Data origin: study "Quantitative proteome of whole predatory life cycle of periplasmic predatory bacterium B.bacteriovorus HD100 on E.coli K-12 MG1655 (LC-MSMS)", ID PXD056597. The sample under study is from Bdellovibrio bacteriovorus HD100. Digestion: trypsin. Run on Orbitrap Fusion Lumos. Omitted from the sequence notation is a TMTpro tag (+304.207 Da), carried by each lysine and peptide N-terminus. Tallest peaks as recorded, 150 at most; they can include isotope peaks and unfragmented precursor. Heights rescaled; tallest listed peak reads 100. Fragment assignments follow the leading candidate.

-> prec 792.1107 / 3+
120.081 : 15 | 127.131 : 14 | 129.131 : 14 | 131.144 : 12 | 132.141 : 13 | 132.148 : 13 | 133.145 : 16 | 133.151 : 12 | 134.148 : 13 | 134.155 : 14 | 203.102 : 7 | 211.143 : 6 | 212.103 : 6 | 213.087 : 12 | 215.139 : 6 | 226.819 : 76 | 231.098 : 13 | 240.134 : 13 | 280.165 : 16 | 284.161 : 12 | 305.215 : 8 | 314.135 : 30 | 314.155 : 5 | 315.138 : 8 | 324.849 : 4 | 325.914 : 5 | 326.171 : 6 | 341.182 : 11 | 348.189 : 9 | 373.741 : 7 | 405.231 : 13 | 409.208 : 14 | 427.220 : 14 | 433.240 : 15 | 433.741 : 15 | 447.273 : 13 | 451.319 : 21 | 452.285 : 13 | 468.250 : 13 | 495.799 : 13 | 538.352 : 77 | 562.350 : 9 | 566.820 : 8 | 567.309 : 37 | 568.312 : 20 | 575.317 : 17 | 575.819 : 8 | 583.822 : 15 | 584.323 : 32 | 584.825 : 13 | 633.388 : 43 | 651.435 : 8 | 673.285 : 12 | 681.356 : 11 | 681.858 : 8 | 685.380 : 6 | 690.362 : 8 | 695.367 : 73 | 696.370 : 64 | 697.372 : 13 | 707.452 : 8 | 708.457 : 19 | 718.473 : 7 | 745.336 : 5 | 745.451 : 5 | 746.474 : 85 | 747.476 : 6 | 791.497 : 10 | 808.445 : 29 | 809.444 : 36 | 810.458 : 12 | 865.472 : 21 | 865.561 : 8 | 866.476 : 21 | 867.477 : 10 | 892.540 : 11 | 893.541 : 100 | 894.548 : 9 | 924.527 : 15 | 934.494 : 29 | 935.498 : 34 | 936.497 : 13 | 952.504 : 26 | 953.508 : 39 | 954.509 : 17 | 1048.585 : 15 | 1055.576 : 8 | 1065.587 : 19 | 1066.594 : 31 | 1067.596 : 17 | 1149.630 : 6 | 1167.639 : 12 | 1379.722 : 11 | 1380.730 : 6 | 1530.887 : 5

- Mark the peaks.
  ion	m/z
y1	451.32
y2	538.35
y3	651.44
y4	708.46
y6	924.53
y7	1055.58
b3	562.35
b4	633.39
b5	746.47
b6	893.54
a5	718.47
int PLSE	427.22
int PLSEMD	673.29
imm(F)	120.08
cleaved tag	305.22
reporter	127.13
reporter	129.13
reporter	131.14
reporter	132.14
reporter	132.15
reporter	133.15
reporter	133.15
reporter	134.15
reporter	134.16
b5 isotope	747.48
b6 isotope	894.55

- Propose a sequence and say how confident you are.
  GSLALFPLSEMDTGISK 0.99

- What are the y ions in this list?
  y1, y2, y3, y4, y6 and y7.

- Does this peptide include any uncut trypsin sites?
  Zero missed sites.

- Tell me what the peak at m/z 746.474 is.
  m/z 746.474 represents b5, namely the first 5 residues (GSLAL), charge 1+.

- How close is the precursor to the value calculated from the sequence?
  The mass error is -0.3 ppm, as the calculated m/z is 792.1110.